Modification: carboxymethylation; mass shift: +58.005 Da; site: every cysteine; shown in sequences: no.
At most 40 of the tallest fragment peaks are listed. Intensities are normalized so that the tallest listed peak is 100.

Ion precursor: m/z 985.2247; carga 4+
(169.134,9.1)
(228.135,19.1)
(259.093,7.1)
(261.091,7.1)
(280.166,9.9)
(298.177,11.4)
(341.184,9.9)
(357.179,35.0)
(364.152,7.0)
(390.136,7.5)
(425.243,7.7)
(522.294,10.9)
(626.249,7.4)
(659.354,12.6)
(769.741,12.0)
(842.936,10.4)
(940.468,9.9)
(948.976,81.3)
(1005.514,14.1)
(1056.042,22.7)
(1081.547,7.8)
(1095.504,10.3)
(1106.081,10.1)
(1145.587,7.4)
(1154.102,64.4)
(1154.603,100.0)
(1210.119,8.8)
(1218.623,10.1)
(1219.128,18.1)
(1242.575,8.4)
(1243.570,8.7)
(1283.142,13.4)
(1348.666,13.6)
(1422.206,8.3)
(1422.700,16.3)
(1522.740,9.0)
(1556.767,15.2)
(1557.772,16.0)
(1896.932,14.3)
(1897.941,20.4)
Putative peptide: LNEIDFYEAFMEEPVTIPDKPNSEEEIVHFVEK
Confidence in the match: fairly confident
Modifications: none; Elemental formula: C179H265N39O59S; Theoretical neutral mass: 3936.8656 Da; Error: +1.1 ppm; Explained intensity: 93%; Bond coverage: 14 of 32; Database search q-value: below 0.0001; Residues whose order the peaks leave open: L1-N2, I4-A9, P14-V15, P18-D19, P21-V28, F30-K33
Marked peaks:
y_20++ 13C 1154.603
y_16++ 948.976
y_20++ 1154.102
b_3 357.179
y_18++ 1056.042
y_16 13C 1897.941
b_2 228.135
y_21++ 13C 1219.128
y_24++ 13C 1422.700
y_13 13C 1557.772
y_13 1556.767
y_16 1896.932
y_17++ 1005.514
y_23++ 1348.666
y_22++ 1283.142
y_5 659.354
y_20+++ 769.741
internal PVT 298.177
y_4 522.294
y_14++ 842.936
b_9 1095.504
y_21++ 1218.623
internal PVT-H2O 280.166
internal PDK 341.184
y_16-NH3++ 940.468
y_21-NH3++ 1210.119
b_10 13C 1243.570
b_10 1242.575
y_24++ 1422.206
internal MEE 390.136
y_20-NH3++ 1145.587
internal EE 259.093
internal ME 261.091
internal YEA 364.152

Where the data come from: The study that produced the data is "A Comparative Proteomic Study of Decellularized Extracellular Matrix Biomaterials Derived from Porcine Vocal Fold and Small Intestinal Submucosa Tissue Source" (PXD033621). Sample species: Sus scrofa. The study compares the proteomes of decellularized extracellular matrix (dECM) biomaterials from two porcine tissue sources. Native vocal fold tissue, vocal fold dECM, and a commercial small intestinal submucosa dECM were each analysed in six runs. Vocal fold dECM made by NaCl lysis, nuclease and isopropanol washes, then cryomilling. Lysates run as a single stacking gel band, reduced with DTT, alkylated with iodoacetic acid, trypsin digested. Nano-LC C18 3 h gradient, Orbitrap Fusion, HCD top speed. Recorded for this sample: material: vocal fold; treatment: decellularized. Proteins were digested with trypsin. Recorded on Orbitrap Fusion.